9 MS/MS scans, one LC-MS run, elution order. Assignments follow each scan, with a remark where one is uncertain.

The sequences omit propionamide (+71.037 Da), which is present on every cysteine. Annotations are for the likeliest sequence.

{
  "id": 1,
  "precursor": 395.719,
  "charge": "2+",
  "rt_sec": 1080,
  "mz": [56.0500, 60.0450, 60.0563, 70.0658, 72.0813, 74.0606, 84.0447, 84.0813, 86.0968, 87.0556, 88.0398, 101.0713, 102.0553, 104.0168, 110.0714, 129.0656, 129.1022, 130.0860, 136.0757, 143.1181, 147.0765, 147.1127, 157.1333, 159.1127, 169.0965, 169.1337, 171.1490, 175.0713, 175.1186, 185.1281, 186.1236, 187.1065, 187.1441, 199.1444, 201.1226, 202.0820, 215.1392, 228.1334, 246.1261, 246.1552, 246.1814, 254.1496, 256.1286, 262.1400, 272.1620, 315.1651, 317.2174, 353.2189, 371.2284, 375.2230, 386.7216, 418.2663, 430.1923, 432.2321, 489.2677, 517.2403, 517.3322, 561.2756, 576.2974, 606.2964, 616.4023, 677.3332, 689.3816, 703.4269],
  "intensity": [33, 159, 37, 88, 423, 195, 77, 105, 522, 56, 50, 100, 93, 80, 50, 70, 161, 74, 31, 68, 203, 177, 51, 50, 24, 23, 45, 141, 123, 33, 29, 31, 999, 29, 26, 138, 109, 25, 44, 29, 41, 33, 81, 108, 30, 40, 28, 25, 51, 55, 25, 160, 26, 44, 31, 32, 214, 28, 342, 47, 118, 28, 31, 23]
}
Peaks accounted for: 147.1127 [y1], 262.1400 [y2], 375.2230 [y3], 489.2677 [y4], 576.2974 [y5], 689.3816 [y6], 215.1392 [b2], 129.1022 [y1-H2O], 130.0860 [y1-NH3], 74.0606 [a1], 187.1441 [a2], 201.1226 [internal-LS], 202.0820 [internal-SN], 228.1334 [internal-NL], 315.1651 [internal-LSN], 430.1923 [internal-SNLD], 60.0450 [imm. S], 84.0813 [imm. K-NH3], 86.0968 [imm. L/I], 87.0556 [imm. N], 88.0398 [imm. D]
Matches: {"TLSNLDK": "99%"}
PTMs: none
Calculated mass: 789.4232 Da
From protein: Coiled-coil domain-containing protein 22 (CCDC22, Q1RMI8)
Another precursor seems to contribute: SSVVTAVK (2+, m/z 395.74): 175.0713 [b2], 246.1814 [y2], 317.2174 [y3], 418.2663 [y4], 517.3322 [y5], 616.4023 [y6]

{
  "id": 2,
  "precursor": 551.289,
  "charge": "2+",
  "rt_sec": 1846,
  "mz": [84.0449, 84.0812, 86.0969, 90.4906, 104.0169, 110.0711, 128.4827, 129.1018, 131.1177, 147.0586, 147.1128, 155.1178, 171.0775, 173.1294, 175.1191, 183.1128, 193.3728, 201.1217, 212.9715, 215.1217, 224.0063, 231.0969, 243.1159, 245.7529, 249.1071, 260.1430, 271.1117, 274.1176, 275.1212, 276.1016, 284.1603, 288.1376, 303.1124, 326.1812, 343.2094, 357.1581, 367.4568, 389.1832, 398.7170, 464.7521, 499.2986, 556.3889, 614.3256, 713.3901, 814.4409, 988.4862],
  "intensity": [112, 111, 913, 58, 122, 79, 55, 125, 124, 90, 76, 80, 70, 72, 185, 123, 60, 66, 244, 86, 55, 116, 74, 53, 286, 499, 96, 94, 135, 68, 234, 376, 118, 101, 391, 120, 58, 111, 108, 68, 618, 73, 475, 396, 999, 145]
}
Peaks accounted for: 175.1191 [y1], 343.2094 [y3], 499.2986 [y5], 614.3256 [y6], 713.3901 [y7], 814.4409 [y8], 988.4862 [y9], 288.1376 [b2], 389.1832 [b3], 326.1812 [y3-NH3], 398.7170 [y8-H2O(2+)], 260.1430 [a2], 173.1294 [internal-TV-CO], 183.1128 [internal-TV-H2O], 201.1217 [internal-TV], 276.1016 [internal-CT], 86.0969 [imm. L/I]
Matches: {"ICTVDGVPAR": "99%"}
PTMs: only the fixed ones
Calculated mass: 1100.5648 Da
From protein: RAS related (RRAS, Q2TBH2)

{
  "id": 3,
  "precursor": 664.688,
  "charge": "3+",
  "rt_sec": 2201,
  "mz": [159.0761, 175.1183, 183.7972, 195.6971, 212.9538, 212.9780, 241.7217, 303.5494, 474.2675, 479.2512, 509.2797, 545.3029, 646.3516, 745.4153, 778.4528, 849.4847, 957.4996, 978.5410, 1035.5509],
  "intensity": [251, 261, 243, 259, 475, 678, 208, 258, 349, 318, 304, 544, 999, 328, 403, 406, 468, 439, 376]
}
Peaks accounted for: 175.1183 [y1], 474.2675 [y4], 545.3029 [y5], 646.3516 [y6], 745.4153 [y7], 957.4996 [y9], 479.2512 [y9(2+)], 778.4528 [b8], 849.4847 [b9], 978.5410 [b10], 1035.5509 [b11], 509.2797 [b11-H2O(2+)]
Matches: {"VARPSPIGAEGPDVTATPTR": "90%"}
PTMs: none
Calculated mass: 1991.0436 Da
From protein: MCL1 apoptosis regulator, BCL2 family member (MCL1, A5PJR2)

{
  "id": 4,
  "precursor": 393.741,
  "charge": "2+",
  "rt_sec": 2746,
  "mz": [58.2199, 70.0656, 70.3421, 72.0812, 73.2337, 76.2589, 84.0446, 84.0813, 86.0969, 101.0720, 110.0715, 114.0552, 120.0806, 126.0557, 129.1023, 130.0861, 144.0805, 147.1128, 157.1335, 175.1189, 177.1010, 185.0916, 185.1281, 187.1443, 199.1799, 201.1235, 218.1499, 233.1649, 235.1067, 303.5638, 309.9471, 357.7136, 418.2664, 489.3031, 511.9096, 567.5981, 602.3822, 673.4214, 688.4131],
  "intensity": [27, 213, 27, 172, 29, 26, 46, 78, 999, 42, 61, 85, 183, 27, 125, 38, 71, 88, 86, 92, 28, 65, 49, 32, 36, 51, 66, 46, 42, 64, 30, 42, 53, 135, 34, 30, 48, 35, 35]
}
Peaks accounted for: 147.1128 [y1], 218.1499 [y2], 418.2664 [y4], 489.3031 [y5], 602.3822 [y6], 673.4214 [y7], 114.0552 [b1], 185.0916 [b2], 129.1023 [y1-H2O], 130.0861 [y1-NH3], 201.1235 [y2-NH3], 157.1335 [internal-AL-CO], 185.1281 [internal-AL], 72.0812 [imm. V], 84.0813 [imm. K-NH3], 86.0969 [imm. L/I]
Matches: {"(+42.01)-AALATVAK": "99%"}
PTMs: acetylation on the N-terminus
Calculated mass: 785.4647 Da
From protein: Solute carrier family 13 (Sodium-dependent dicarboxylate transporter), member 3 (SLC13A3, A1A4I3)

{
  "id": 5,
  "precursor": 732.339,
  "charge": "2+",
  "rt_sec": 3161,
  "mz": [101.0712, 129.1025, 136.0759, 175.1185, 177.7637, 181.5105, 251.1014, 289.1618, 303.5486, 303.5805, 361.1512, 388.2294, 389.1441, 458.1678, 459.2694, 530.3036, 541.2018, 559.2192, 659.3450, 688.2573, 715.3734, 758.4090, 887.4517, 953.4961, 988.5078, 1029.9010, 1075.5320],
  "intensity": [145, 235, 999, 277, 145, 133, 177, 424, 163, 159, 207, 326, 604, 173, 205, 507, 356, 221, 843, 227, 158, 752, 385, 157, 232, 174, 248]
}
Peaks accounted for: 175.1185 [y1], 289.1618 [y2], 388.2294 [y3], 459.2694 [y4], 530.3036 [y5], 659.3450 [y6], 758.4090 [y7], 887.4517 [y8], 988.5078 [y9], 1075.5320 [y10], 389.1441 [b3], 458.1678 [b4-H2O], 559.2192 [b5-H2O], 688.2573 [b6-H2O], 361.1512 [a3], 251.1014 [internal-YS], 101.0712 [imm. Q], 136.0759 [imm. Y]
Matches: {"(-17.03)-QNYSTEVEAAVNR": "99%"}
PTMs: cyclisation to pyroglutamate on the N-terminus
Calculated mass: 1462.6688 Da

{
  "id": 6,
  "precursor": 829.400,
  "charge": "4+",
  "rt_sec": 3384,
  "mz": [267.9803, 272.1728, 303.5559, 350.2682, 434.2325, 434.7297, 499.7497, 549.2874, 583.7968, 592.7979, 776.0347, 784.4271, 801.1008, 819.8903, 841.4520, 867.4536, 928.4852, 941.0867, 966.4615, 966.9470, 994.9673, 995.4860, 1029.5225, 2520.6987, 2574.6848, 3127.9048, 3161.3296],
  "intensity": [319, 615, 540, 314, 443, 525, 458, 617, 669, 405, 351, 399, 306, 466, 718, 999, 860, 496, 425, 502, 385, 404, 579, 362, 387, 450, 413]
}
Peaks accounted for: 272.1728 [y2], 784.4271 [y8], 841.4520 [y9], 928.4852 [y10], 1029.5225 [y11], 966.4615 [y23(2+)], 994.9673 [y24(2+)], 867.4536 [b9], 434.2325 [b9(2+)], 499.7497 [b10(2+)], 549.2874 [b11(2+)], 592.7979 [b12(2+)], 583.7968 [b12-H2O(2+)]
Matches: {"(+42.01)-AASKPVEAAMVSAAGPGSGSGMGGGSATSGPGTGSLPR": "90%"}
PTMs: acetylation on the N-terminus
Calculated mass: 3313.5667 Da
From protein: Mitochondrial import receptor subunit TOM70 (TOMM70, Q08E34)

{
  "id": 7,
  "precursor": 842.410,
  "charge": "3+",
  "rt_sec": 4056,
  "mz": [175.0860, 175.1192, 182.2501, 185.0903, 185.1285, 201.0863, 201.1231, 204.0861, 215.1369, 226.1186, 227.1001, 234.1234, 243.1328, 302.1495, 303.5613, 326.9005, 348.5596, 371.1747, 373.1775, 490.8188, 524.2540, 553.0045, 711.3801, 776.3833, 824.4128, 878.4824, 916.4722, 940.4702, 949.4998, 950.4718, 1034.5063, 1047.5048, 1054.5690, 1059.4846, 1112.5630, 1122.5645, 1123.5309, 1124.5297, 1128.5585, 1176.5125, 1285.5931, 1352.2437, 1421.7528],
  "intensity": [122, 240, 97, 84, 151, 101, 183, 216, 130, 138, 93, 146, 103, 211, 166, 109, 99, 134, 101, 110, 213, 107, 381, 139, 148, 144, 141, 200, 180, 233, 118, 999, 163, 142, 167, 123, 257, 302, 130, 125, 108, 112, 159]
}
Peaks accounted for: 175.1192 [y1], 776.3833 [y8], 1047.5048 [y11], 524.2540 [y11(2+)], 1034.5063 [y20(2+)], 185.1285 [b2]
Matches: {"LASGETIAAFCLTEPSSGSDAASIR": "90%"}
PTMs: only the fixed ones
Calculated mass: 2524.2115 Da
From protein: Very long-chain specific acyl-CoA dehydrogenase, mitochondrial (ACADVL, P48818)

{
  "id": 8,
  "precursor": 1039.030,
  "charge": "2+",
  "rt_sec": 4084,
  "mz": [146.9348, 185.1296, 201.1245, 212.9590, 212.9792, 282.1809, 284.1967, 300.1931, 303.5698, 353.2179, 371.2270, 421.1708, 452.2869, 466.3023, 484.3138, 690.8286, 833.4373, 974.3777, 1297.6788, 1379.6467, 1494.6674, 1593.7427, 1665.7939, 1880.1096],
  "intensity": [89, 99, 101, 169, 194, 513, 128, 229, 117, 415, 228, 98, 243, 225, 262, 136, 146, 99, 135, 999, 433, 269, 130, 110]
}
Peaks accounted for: 833.4373 [y9], 1379.6467 [y14], 1494.6674 [y15], 1593.7427 [y16], 201.1245 [b2], 300.1931 [b3], 484.3138 [b5], 282.1809 [b3-H2O], 466.3023 [b5-H2O], 185.1296 [internal-LA], 284.1967 [internal-VLA], 371.2270 [internal-SVLA]
Matches: {"LSVLAVDPSSCTSGGSLLGDK": "90%"}
PTMs: only the fixed ones
Calculated mass: 2076.0409 Da
From protein: MMAA protein (MMAA, A6QQI8)

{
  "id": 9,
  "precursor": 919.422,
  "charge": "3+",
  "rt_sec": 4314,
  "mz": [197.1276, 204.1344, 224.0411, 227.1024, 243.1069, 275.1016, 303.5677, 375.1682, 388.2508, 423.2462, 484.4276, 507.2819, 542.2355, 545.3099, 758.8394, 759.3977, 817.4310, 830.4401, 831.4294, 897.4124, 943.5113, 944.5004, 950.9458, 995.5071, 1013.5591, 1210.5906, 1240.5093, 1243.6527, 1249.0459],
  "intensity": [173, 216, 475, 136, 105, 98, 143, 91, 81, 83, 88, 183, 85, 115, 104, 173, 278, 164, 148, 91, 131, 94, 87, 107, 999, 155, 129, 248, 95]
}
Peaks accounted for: 388.2508 [y4], 817.4310 [y9], 1013.5591 [y11], 507.2819 [y11(2+)], 1243.6527 [y13], 1240.5093 [b10], 831.4294 [y16-H2O(2+)], 197.1276 [internal-PV], 227.1024 [internal-EP], 375.1682 [internal-CVT]
Matches: {"MTEEPLMCAYCVTEPVAGSDVAGIK": "60%"}

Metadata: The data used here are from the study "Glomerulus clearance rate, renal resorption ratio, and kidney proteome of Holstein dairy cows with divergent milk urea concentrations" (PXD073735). Derived from Bos taurus. The sample: strain: German Holstein; material: kidney cortex and medulla; medium: total mixed ration, 15% crude protein. Digestion was done with trypsin. For these measurements the instrument was Q Exactive HF.